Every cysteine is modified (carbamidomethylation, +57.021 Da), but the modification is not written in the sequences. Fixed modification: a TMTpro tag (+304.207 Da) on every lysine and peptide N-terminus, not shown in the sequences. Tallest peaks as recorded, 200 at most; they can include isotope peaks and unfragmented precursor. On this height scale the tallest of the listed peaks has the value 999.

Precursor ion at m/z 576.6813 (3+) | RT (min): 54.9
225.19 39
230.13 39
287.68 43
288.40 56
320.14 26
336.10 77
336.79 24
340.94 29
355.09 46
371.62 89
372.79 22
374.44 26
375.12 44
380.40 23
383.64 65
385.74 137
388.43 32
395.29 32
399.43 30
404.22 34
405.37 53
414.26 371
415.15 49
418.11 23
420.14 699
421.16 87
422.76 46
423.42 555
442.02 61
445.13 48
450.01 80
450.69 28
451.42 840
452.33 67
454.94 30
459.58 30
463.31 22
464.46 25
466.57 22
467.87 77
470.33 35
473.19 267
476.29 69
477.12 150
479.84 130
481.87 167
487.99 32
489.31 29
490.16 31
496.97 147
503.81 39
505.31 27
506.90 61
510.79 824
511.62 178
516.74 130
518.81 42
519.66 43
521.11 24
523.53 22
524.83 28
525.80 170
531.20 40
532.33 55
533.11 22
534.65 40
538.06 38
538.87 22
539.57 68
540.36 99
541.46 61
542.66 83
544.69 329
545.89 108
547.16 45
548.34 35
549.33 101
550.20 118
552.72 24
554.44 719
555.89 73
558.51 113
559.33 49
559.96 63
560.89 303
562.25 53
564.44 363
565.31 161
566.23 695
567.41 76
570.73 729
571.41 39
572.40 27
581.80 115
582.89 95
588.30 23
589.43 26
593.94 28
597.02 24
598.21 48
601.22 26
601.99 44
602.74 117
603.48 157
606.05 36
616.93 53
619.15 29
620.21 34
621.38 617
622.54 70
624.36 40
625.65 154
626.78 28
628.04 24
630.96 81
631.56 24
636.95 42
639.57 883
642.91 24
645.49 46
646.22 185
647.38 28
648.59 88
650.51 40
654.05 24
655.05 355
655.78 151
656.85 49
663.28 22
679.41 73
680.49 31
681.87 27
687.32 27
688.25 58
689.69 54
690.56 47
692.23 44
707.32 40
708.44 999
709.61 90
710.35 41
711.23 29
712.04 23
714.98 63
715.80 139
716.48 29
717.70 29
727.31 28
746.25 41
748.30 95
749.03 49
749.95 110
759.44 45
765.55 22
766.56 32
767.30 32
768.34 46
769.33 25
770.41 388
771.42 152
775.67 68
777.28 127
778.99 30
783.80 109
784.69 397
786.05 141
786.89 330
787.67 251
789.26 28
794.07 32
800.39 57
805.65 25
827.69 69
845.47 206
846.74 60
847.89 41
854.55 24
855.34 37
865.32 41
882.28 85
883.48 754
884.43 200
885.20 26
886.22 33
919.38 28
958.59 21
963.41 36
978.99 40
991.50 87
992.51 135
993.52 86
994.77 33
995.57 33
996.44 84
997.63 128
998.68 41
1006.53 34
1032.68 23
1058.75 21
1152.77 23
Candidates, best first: {"N[+0.9840]GPPVIHSGIK": "99%"}
Error: -0.4 ppm | Matched intensity: 46% | Cleavages seen: 8 of 10 | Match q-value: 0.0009 | Species: Mus musculus
Annotated peaks: 708.44 y4, 639.57 b10(2+), 451.42 y1, 510.79 b7(2+), 883.48 b6, 570.73 parent-H2O(3+), 554.44 b8(2+), 420.14 b1, 621.38 y3, 423.42 y5(2+), 770.41 b5, 564.44 y2, 655.05 y10(2+), 845.47 y5, 884.43 b6 isotope, 565.31 y2 isotope, 771.42 b5 isotope, 477.12 b2, 385.74 b5(2+) or y8(3+), 479.84 y6(2+), 709.61 y4 isotope, 421.16 b1 isotope, 622.54 y3 isotope, 452.33 y1 isotope, 958.59 y6

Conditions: Material from Mus musculus was analysed. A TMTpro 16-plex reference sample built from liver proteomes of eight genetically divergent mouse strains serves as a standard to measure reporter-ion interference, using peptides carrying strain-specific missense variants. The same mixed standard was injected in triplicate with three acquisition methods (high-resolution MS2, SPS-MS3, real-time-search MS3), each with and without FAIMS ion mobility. Cleavage enzyme: trypsin. Instrument and fragmentation method: Orbitrap Eclipse, CID. Expect fragment mass errors of up to 0.5 m/z.